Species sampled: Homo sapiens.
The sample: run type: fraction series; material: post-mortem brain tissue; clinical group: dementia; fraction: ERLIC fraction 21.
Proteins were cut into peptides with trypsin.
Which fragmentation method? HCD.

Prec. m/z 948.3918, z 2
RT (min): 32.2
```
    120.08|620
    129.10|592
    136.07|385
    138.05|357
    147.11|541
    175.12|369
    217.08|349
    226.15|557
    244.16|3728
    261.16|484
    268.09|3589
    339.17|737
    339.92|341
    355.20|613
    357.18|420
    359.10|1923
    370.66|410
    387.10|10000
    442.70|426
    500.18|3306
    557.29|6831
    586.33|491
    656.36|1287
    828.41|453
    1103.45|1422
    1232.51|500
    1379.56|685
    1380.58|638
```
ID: (+42.01)-DDMIFEDC(+57.02)GDVPSEPK (very high, 99%)
Mods: acetylation on the N-terminus and carbamidomethylation on C8 | Elemental formula: C79H118N18O32S2 | Theoretical neutral mass: 1894.7601 Da | Error: +4.7 ppm | Protein's organism: Homo sapiens | Precursor neutral mass: 1894.769 Da
Annotation:
- y1, 147.11
- y2, 244.16
- y5, 557.29
- y6, 656.36
- y8, 828.41
- y10, 1103.45
- y11, 1232.51
- y12, 1379.56
- y1-H2O, 129.10
- y2-H2O, 226.15
- y3-H2O, 355.20
- F immonium, 120.08